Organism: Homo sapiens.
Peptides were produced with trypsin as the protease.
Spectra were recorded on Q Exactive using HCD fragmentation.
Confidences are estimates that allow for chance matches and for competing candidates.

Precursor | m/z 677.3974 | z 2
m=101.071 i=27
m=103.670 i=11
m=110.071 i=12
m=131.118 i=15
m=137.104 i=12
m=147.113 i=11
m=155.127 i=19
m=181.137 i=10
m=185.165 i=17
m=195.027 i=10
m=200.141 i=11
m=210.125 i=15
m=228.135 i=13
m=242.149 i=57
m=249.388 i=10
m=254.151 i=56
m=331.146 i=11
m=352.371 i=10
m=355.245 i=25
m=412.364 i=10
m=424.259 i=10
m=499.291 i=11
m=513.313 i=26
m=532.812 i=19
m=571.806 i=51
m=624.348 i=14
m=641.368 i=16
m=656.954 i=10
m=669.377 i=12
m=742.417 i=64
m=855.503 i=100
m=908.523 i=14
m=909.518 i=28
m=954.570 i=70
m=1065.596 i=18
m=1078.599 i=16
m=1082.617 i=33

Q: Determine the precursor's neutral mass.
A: Taking the proton mass 1.00728 off the m/z and then multiplying by 2 gives 1352.780 Da.

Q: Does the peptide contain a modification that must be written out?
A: Affirmative: a heavy SILAC label on K13.

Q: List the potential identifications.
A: {"GTIQVITQGTSLK(+8.01)": "99%"}

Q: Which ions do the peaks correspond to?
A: imm Q 101.071 | y1 155.127 | internal QV-28 200.141 | internal QV 228.135 | internal IQ 242.149 | b3-18 254.151 | y3 355.245 | b5 499.291 | y5 513.313 | y10-18^2 532.812 | y6-17 624.348 | y6 641.368 | y7 742.417 | y8 855.503 | y9 954.570 | y10-17 1065.596 | y10 1082.617

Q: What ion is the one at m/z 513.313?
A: The peak at m/z 513.313 belongs to y5, i.e. the last 5 residues (GTSLK), charge 1+.

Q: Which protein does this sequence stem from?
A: D-3-phosphoglycerate dehydrogenase (PHGDH, O43175), residues 352 to 364.

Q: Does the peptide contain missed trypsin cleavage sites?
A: It has none.